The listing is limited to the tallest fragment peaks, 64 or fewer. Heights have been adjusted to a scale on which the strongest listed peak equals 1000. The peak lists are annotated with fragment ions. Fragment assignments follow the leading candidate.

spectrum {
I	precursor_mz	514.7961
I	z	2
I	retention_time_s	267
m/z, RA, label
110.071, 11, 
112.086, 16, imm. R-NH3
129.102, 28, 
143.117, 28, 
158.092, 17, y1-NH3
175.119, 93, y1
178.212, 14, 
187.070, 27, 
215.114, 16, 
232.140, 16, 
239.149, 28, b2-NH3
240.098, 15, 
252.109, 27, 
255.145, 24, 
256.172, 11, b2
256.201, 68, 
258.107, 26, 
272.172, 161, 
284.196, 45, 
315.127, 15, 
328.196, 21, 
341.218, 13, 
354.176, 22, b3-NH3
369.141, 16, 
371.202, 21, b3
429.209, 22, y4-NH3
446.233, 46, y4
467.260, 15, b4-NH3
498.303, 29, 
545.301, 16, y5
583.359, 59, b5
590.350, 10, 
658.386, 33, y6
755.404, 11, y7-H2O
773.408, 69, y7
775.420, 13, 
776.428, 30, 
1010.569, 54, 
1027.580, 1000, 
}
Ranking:
- VRDLVPSSR (very strong)
Molecular formula: C43H77N15O14
Precursor error: +0.2 ppm
Cleavages seen: 5 of 8
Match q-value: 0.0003
Stretches of unproven order: V1-R2, P6-S8

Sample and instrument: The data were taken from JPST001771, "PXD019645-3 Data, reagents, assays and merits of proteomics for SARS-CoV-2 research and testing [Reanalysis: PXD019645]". The sample: material: cells. Cleavage enzyme: trypsin. Data were collected on Orbitrap Fusion Lumos.